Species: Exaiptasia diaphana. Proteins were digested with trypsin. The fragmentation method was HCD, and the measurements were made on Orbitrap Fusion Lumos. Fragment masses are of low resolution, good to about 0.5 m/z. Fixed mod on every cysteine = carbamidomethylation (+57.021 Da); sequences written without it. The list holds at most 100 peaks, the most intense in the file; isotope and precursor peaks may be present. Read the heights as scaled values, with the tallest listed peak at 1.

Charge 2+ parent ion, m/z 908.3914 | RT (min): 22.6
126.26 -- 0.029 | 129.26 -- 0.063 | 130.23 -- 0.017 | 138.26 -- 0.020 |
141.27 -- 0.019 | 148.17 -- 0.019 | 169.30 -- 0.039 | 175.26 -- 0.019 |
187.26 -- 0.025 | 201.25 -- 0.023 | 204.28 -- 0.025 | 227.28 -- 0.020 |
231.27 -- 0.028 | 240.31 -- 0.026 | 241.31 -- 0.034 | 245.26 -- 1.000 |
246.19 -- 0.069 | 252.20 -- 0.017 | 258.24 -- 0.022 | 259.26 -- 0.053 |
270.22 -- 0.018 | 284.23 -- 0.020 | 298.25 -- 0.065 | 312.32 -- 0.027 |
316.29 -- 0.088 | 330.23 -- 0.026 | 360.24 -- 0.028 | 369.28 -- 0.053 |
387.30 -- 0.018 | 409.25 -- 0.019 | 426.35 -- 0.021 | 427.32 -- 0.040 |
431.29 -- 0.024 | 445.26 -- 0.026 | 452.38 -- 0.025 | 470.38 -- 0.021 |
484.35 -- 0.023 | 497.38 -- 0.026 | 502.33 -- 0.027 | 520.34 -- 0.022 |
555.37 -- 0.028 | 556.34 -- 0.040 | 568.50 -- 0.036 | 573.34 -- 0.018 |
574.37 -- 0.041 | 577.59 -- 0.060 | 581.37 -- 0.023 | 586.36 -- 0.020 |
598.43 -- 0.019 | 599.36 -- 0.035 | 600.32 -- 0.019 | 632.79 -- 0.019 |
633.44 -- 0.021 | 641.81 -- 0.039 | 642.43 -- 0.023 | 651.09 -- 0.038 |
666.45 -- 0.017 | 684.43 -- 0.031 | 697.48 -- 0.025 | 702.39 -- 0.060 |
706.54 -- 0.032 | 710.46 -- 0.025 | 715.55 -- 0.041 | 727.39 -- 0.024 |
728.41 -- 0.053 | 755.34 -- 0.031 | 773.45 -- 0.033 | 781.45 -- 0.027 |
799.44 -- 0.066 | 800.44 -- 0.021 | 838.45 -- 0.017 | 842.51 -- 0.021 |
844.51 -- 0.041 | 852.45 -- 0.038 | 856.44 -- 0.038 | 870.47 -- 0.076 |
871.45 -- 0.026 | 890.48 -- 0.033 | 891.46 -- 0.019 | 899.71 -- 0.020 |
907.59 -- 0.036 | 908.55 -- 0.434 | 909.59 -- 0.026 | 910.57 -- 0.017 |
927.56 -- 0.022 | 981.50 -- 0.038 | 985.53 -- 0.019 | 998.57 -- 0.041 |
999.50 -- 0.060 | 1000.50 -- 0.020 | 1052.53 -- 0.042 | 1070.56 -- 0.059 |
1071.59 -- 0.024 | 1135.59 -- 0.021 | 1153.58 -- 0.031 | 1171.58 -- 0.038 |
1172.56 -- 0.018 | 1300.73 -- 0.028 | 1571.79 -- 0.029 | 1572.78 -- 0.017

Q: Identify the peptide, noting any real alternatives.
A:
1. EGEEEKPAEATEEAAPE | 0.99

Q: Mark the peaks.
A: y1 (148.17), b2-H2O (169.30), b2 (187.26), y2-H2O (227.28), y2 (245.26), y3 or b3 (316.29), y4-H2O (369.28), y4 (387.30), b4-H2O (427.32), b4 (445.26), b5-H2O (556.34), b5 (574.37), b6-H2O (684.43), b6 (702.39), y7-H2O (728.41), b7-H2O (781.45), a8 (842.51), b8-H2O (852.45), b8 (870.47), b8 iso1 (871.45), b9-H2O (981.50), b10-H2O (1052.53), b10 (1070.56), b10 iso1 (1071.59), b11-H2O (1153.58), b11 (1171.58), b11 iso1 (1172.56), b12 (1300.73), b15 (1571.79), b15 iso1 (1572.78)

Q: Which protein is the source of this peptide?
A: Failed axon connections protein (A0A913XQ18), residues 346 to 362.

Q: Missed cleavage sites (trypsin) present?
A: Missed sites: 0.

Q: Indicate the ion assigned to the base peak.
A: Identity of m/z 245.26: y2 - the last 2 residues (PE), charge 1+.